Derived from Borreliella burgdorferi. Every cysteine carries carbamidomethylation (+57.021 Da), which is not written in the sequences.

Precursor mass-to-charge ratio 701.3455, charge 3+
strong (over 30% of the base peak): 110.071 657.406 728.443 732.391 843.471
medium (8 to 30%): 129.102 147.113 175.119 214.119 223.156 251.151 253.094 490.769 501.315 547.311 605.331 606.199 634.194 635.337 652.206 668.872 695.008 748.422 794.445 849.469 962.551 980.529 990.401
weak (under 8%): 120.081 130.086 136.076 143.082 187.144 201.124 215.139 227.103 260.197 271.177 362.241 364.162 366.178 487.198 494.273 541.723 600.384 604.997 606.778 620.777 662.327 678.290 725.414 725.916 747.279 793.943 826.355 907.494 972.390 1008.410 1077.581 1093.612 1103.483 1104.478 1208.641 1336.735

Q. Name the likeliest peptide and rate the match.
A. CEPEHIKDLHDAGVNVIR
How sure: probable, 90%

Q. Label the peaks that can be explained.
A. y8 843.471, y7 728.443, immonium H 110.071, y6 657.406, y9^2 490.769, internal HI 251.151, y1 175.119, y9 980.529, internal VN 214.119, internal HI-CO 223.156, y10^2 547.311, y4 501.315, internal HD 253.094, y12^2 668.872, y14^2 isotope 794.445, y13^2 isotope 725.916, internal DLH 366.178, internal HIKD 494.273, y13^2 725.414, y10 1093.612, y5 600.384, y11 1208.641, internal PEH 364.162, y14^2 793.943, y12 1336.735, internal EP 227.103, y16^3 604.997, y2-NH3 271.177